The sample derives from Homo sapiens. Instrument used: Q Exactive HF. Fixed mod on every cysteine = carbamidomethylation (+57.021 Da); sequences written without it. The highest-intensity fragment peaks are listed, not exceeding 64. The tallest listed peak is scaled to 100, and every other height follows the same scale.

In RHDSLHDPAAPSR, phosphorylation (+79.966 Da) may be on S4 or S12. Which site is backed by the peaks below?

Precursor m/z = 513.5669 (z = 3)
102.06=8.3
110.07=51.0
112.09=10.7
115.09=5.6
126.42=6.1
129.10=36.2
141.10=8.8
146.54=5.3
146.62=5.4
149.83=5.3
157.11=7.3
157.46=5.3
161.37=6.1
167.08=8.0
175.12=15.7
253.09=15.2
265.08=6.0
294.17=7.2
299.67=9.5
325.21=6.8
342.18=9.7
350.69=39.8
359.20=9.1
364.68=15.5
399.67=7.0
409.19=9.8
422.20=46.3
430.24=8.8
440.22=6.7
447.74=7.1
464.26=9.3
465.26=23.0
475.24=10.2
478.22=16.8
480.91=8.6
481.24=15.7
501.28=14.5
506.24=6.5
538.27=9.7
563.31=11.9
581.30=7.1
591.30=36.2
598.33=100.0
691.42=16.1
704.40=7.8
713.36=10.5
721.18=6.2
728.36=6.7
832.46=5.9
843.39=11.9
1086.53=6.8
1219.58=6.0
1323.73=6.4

Position of the modification: S4. Written out: RHDS[Phospho]LHDPAAPSR. A fit to y5 at 501.28, y6 at 598.33 and y7 at 713.36 is obtained with S4 and not with S12.

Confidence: near certain
Assignments:
  110.07 imm H
  112.09 imm R-NH3
  157.11 y1-H2O
  175.12 y1
  253.09 int HD
  294.17 b2
  299.67 y6++
  342.18 y3-NH3
  359.20 y3
  364.68 b6-H3PO4++
  409.19 b3
  422.20 b7-H3PO4++
  430.24 y4
  478.22 b4-H3PO4
  480.91 prec-H3PO4+++
  501.28 y5
  506.24 b9-H3PO4++
  581.30 y6-NH3
  591.30 b5-H3PO4
  598.33 y6
  713.36 y7
  728.36 b6-H3PO4
  843.39 b7-H3PO4